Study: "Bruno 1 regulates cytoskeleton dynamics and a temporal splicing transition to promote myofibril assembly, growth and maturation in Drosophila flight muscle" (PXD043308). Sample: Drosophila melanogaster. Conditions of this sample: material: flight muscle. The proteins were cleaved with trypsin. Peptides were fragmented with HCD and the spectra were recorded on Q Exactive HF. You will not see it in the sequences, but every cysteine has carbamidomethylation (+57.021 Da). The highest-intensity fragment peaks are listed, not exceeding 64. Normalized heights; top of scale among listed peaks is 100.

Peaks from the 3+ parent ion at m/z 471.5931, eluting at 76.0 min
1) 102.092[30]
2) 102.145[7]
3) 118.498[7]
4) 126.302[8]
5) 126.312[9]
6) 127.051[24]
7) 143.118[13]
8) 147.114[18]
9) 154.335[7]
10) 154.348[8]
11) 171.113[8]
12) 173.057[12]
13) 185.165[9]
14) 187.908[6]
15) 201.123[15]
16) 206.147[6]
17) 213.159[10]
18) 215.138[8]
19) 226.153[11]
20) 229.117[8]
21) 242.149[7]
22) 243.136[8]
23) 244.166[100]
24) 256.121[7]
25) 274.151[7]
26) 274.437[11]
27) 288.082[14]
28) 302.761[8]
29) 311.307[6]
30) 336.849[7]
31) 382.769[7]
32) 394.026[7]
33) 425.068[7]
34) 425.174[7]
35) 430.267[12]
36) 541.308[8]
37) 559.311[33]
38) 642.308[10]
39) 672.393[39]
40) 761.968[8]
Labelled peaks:
  244.17 y2
  672.39 y6
  559.31 y5
  147.11 y1
  201.12 int. DL-CO
  288.08 b3
  143.12 int. VA-CO
  173.06 b2
  430.27 y4
  213.16 int. LV
  642.31 b7
  185.17 int. LV-CO
  541.31 y5-H2O
  229.12 int. DL
  215.14 int. LE-CO
  243.14 int. LE
  171.11 int. VA
  242.15 int. VAA
Likeliest peptide: GDDLVAAVLESVPK (high)
Molecular formula: C62H105N15O22
Explained intensity: 62%
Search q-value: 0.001
Protein: MICOS complex subunit Mic60 (Mitofilin, P91928)
Position in protein: 586-599
Protein's organism: Drosophila melanogaster